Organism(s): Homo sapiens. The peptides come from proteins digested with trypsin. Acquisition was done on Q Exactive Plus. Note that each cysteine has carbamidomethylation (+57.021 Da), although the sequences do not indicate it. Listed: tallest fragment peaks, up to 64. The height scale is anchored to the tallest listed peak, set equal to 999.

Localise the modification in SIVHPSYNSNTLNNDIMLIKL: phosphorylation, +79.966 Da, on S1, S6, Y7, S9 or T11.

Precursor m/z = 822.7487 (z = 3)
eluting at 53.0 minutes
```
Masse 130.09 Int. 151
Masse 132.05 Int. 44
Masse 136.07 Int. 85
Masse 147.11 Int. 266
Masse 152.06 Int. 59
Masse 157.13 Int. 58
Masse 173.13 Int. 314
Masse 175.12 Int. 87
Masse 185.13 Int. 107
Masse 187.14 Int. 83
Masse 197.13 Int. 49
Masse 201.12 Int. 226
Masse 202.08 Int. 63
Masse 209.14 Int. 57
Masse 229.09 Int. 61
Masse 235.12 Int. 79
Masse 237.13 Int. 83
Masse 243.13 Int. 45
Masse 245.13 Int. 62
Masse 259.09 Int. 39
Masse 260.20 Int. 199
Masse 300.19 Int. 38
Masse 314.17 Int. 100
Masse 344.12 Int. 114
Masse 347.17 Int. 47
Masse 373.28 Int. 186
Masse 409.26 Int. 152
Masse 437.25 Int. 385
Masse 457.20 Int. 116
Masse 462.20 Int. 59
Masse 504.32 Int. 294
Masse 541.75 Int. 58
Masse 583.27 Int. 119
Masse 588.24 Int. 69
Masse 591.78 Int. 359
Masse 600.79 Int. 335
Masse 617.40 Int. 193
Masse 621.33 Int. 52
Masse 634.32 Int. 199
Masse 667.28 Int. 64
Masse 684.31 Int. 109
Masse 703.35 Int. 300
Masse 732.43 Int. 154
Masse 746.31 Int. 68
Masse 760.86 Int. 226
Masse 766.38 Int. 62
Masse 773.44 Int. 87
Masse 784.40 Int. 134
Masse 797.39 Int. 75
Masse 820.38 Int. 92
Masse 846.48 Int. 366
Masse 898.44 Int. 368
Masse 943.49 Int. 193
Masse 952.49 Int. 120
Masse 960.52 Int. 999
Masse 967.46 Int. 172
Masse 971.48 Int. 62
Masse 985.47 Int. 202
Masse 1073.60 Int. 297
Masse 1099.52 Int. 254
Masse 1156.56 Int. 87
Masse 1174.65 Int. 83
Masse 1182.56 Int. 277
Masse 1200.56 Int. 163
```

The modification is placed on T11, which gives SIVHPSYNSNT(+79.97)LNNDIMLIKL. Evidence: b9 at 985.47 and b10 at 1099.52. Fits T11. Does not fit S9. Ion evidence (b8 at 898.44, b9 at 985.47 and b10 at 1099.52) fits T11, not Y7. A fit to b8 at 898.44, b9 at 985.47 and b10 at 1099.52 is obtained with T11 and not with S6.

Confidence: 0.85
Peak annotations: b4 (437.25) | b8 (898.44) | b11-H3PO4++ (591.78) | a2 (173.13) | y9 (1073.60) | b11-H3PO4 (1182.56) | b10 (1099.52) | b2 (201.12) | b9 (985.47) | y2 (260.20) | y5 (617.40) | y3 (373.28) | b9-H2O (967.46) | a4 (409.26) | b7 (784.40) | int LNND (457.20) | int NND (344.12) | y3++ (187.14) | b7-H2O (766.38) | int PSYN (462.20) | b10-NH3++ (541.75) | b6 (621.33) | b3 (300.19)